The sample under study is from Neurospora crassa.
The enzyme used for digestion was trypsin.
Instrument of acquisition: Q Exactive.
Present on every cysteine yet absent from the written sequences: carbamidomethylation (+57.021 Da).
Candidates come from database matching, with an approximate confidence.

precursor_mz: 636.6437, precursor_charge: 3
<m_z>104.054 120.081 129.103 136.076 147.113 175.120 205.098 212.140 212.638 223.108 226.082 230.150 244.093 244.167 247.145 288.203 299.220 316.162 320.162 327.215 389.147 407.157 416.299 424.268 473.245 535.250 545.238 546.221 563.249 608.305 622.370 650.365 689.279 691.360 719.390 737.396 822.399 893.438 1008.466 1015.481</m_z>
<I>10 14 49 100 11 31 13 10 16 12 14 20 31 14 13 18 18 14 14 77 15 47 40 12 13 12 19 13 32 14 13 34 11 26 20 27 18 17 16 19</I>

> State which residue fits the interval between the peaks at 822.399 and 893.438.
The match is alanine (A): gap 71.039, residue mass 71.037.

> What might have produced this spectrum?
* RAVPPESYDAMCDLRK [near certain, 99%]

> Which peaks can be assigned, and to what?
[(136.076, "imm(Y)"), (327.215, "b3+"), (129.103, "y1-H2O+"), (416.299, "y3+"), (650.365, "b6+"), (737.396, "b7+"), (691.360, "y5+"), (719.390, "b7-H2O+"), (1015.481, "b9+"), (822.399, "y6+"), (299.220, "a3+"), (893.438, "y7+"), (212.638, "b4++"), (1008.466, "y8+"), (389.147, "int(CDL)"), (622.370, "a6+"), (535.250, "b10-NH3++"), (424.268, "b4+"), (689.279, "int(PPESYD)"), (147.113, "y1+"), (104.054, "imm(M)")]

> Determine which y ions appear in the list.
y1, y3, y5, y6, y7 and y8.